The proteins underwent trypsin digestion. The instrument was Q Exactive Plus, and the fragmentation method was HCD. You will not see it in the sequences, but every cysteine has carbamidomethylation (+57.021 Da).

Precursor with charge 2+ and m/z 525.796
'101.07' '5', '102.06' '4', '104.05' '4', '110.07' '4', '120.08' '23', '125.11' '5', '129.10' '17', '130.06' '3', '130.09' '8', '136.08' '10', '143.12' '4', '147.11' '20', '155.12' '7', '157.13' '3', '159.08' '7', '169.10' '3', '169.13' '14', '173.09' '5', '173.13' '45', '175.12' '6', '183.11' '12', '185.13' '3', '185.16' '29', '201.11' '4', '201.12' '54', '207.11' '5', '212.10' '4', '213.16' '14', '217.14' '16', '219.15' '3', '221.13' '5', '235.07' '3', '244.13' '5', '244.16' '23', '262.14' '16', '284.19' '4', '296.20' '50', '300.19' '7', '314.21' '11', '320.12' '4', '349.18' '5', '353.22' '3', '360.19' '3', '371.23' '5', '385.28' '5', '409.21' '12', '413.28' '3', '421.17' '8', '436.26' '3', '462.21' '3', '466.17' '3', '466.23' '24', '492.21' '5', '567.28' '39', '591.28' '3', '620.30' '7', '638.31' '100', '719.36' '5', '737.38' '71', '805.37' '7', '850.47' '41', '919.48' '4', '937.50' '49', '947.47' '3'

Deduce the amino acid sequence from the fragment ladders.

The neutral mass is 1049.577 Da for the 2+ precursor at m/z 525.796.

y-ion series, C-terminus onward, starting at 19.018 (water plus a proton):
y1 147.11: +128.09 = K
y2 262.14: +115.03 = D
y3 409.21: +147.07 = F
y4 466.23: +57.02 = G
y5 567.28: +101.05 = T
y6 638.31: +71.03 = A
y7 737.38: +99.07 = V
y8 850.47: +113.09 = L/I
y9 937.50: +87.03 = S
Gap from the last y ion to MH+: 113.08 = L/I

b series from the N-terminal end, starting value H+ (1.007):
b2 201.12: +200.11 = possibly L/I + S, or T + V (order not shown)
b3 314.21: +113.09 = L/I
b4 413.28: +99.07 = V

The spectrum matches LSLVATGFDK, whose calculated mass is 1049.576 Da. Telling L from I takes more than these masses.

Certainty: high, 99%
Labelled peaks: 120.08 imm(F) | 129.10 y1-H2O | 130.09 y1-NH3 | 147.11 y1 | 159.08 int TG | 173.09 int AT | 173.13 a2 | 183.11 b2-H2O | 185.16 int LV-CO | 201.12 b2 | 213.16 int LV | 244.13 y2-H2O | 262.14 y2 | 284.19 int LVA | 296.20 b3-H2O | 300.19 int SLV | 314.21 b3 | 320.12 int GFD | 371.23 int SLVA | 385.28 a4 | 409.21 y3 | 413.28 b4 | 421.17 int TGFD | 466.23 y4 | 567.28 y5 | 620.30 y6-H2O | 638.31 y6 | 737.38 y7 | 850.47 y8 | 919.48 y9-H2O | 937.50 y9